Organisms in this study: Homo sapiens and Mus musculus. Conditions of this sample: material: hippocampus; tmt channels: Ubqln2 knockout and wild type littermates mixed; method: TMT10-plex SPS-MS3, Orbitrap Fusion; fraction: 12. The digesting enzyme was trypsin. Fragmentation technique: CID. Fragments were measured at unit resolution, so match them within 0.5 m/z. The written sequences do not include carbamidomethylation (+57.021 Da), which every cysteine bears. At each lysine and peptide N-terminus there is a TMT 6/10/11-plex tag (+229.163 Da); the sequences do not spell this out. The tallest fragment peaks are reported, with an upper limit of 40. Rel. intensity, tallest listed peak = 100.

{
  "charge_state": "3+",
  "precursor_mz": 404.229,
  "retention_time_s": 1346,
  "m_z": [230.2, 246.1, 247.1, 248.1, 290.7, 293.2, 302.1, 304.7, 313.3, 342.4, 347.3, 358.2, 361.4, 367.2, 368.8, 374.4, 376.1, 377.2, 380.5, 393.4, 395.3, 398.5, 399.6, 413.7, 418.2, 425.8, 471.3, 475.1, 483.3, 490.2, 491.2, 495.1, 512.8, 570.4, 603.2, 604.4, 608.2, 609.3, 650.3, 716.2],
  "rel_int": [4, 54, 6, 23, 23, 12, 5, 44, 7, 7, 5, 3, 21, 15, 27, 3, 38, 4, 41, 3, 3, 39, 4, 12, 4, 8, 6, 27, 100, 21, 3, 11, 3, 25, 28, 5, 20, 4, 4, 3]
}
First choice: HQLLEDAR
Probability correct: 0.99
Modified residues: only the fixed ones
Theoretical neutral mass: 1209.6669 Da
Measured neutral mass: 1209.665 Da
Annotated peaks: 246.1 is y2 | 248.1 is b2(2+) | 293.2 is y5-18(2+) | 302.1 is y5(2+) | 304.7 is b3(2+) | 361.4 is b4(2+) | 367.2 is b1 | 398.5 is precursor-18(3+) | 413.7 is y7-18(2+) | 425.8 is b5(2+) | 483.3 is b6(2+) | 490.2 is y4 | 491.2 is y4 13C | 495.1 is b2 | 603.2 is y5 | 604.4 is y5 13C | 608.2 is b3 | 609.3 is b3 13C | 716.2 is y6